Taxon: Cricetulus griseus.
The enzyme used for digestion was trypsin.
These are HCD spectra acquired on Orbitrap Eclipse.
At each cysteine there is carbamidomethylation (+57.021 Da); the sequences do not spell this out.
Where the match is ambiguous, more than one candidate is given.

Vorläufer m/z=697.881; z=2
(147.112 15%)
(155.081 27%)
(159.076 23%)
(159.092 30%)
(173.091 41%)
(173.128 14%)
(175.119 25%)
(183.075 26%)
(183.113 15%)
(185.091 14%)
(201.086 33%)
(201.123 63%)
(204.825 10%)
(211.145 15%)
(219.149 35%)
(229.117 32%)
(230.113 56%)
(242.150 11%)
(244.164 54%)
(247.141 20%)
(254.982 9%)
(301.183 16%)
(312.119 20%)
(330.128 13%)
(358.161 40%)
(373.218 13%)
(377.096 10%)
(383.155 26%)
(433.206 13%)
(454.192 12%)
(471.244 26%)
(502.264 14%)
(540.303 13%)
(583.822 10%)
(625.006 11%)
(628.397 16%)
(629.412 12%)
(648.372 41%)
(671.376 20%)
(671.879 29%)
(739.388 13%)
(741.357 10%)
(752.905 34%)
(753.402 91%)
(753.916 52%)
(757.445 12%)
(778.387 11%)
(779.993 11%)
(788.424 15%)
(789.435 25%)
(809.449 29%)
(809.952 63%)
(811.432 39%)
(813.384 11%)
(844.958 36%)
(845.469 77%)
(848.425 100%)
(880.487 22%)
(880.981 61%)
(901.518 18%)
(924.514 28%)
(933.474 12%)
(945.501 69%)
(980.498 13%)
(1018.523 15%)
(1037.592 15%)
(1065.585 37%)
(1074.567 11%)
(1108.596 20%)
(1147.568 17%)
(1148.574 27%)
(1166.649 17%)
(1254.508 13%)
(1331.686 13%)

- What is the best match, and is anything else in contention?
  {"DIELLYPFKEK": "99%"}

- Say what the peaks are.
  147.112 -> y1 | 201.123 -> a2 | 229.117 -> b2 | 358.161 -> b3 | 471.244 -> b4 | 583.822 -> y9++ | 648.372 -> y5 | 811.432 -> y6 | 924.514 -> y7 | 1037.592 -> y8 | 1166.649 -> y9

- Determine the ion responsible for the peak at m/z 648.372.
  The peak at m/z 648.372 comes from y5, that is, the last 5 residues (PFKEK), charge 1+.

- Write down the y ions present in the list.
  y1, y5, y6, y7, y8 and y9.